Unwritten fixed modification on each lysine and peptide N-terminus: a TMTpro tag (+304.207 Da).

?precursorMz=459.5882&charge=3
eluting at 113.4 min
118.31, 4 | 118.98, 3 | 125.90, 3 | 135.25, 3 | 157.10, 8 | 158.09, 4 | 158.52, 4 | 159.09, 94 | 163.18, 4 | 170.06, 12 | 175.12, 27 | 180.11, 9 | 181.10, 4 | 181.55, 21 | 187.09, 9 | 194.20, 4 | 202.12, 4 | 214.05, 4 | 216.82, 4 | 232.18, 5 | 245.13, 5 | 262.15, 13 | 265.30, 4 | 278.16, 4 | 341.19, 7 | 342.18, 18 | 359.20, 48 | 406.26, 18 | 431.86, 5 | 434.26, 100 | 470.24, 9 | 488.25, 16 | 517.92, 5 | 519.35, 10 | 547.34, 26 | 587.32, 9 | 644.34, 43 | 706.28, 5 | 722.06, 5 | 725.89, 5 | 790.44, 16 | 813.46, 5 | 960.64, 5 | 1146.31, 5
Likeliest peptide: EIWGVEPSR
Confidence in the match: confident, 99%
Formula: C56[13C]7H98N14[15N]2O18
Matched intensity: 78%
Observed mass: 1375.743 Da
Identified fragments:
118.31, 4 ? | 118.98, 3 ? | 125.90, 3 ? | 135.25, 3 ? | 157.10, 8 GV internal | 158.09, 4 y1-NH3 | 158.52, 4 ? | 159.09, 94 W immonium | 163.18, 4 ? | 170.06, 12 ? | 175.12, 27 y1 | 180.11, 9 y3++ | 181.10, 4 ? | 181.55, 21 ? | 187.09, 9 ? | 194.20, 4 ? | 202.12, 4 ? | 214.05, 4 ? | 216.82, 4 ? | 232.18, 5 ? | 245.13, 5 y2-NH3 | 262.15, 13 y2 | 265.30, 4 ? | 278.16, 4 ? | 341.19, 7 y3-H2O | 342.18, 18 y3-NH3 | 359.20, 48 y3 | 406.26, 18 a1 | 431.86, 5 ? | 434.26, 100 b1 | 470.24, 9 y4-H2O | 488.25, 16 y4 | 517.92, 5 ? | 519.35, 10 a2 | 547.34, 26 b2 | 587.32, 9 y5 | 644.34, 43 y6 | 706.28, 5 ? | 722.06, 5 ? | 725.89, 5 ? | 790.44, 16 b4 | 813.46, 5 ? | 960.64, 5 ? | 1146.31, 5 ?

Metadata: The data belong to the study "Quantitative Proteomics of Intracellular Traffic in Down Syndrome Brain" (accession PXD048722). Sample origin: Mus musculus. Cortex synaptic (Triton-insoluble) fraction; urea/thiourea extraction, barocycler trypsin digestion, TMTpro 16plex labelling, high-pH reversed-phase fractionation with concatenation; nanoLC C18 on Orbitrap Eclipse with FAIMS (CV -45/-60/-75), HCD MS2. Conditions of this sample: strain: Ts65Dn x B6C3F1 offspring; material: cerebral cortex synaptic fraction; extract: Triton-insoluble synaptic fraction. Proteolysis: trypsin.